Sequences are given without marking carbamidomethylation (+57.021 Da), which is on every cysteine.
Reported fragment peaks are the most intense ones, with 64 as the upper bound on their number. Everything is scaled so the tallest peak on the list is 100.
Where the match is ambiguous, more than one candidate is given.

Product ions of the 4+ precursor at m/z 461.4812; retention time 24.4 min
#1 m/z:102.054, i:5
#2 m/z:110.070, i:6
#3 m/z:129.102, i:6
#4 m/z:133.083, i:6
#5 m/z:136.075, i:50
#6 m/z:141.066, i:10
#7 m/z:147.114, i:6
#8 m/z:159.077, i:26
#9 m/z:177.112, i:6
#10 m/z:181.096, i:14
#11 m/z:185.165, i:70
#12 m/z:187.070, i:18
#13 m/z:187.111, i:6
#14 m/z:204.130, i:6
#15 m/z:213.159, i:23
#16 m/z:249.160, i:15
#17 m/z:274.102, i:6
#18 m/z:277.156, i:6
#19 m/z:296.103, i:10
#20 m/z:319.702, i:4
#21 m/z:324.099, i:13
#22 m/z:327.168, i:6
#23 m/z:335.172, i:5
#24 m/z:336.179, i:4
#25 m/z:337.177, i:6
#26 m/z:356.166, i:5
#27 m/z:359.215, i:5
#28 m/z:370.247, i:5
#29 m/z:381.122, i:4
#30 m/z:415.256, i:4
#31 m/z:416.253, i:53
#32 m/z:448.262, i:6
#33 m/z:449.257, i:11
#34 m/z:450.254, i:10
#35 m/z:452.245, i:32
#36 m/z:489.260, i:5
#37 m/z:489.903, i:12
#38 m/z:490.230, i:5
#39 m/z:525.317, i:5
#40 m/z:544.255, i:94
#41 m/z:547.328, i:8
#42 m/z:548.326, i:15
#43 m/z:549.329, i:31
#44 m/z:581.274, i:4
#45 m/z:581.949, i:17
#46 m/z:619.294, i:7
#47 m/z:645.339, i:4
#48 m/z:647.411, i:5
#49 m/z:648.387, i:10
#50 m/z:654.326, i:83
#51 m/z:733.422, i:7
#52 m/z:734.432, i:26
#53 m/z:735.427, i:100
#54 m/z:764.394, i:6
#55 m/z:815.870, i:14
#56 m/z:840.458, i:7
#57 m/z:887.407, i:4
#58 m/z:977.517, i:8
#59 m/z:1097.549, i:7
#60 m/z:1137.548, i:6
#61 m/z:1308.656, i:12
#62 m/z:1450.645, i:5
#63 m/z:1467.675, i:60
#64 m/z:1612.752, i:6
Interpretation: VLYCGICHSDLHQIK (0.99)
PTMs: only the fixed ones
Molecular formula: C80H127N23O23S2
Mass error: +2.2 ppm
Backbone bonds with an ion: 10 of 14
Peak identities: 110.070 (H immonium), 129.102 (y1-18), 136.075 (Y immonium), 147.114 (y1), 185.165 (a2), 213.159 (b2), 249.160 (internal LY-28), 277.156 (internal LY), 319.702 (y5^2+), 324.099 (internal YC), 370.247 (y3-18), 381.122 (internal YCG), 489.260 (y8^2+), 489.903 (y12^3+), 525.317 (y4), 544.255 (y13^3+), 581.949 (y14^3+), 654.326 (y11^2+), 735.427 (y6-18), 815.870 (y13^2+), 840.458 (y7), 977.517 (y8), 1137.548 (y9), 1450.645 (y12-17), 1467.675 (y12), 1612.752 (y13-18)

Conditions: Sample from Actinidia chinensis. Extracellular vesicles (pollensomes) were isolated from the medium of kiwi pollen germinated in vitro and profiled by proteomics. The aim was to characterise the vesicle proteome and its markers such as ALIX homolog. EVs pelleted by ultracentrifugation (100000 g) from germination medium, lysed in RIPA, S-trap trypsin digestion, RP-HPLC (C18 microflow) on TripleTOF 6600+, data-dependent acquisition (Top 30). Recorded for this sample: material: extracellular vesicles from pollen; treatment: germinated pollen; medium: germination medium (10% sucrose, boric acid, calcium nitrate). Protease: trypsin. The instrument used was TripleTOF 6600.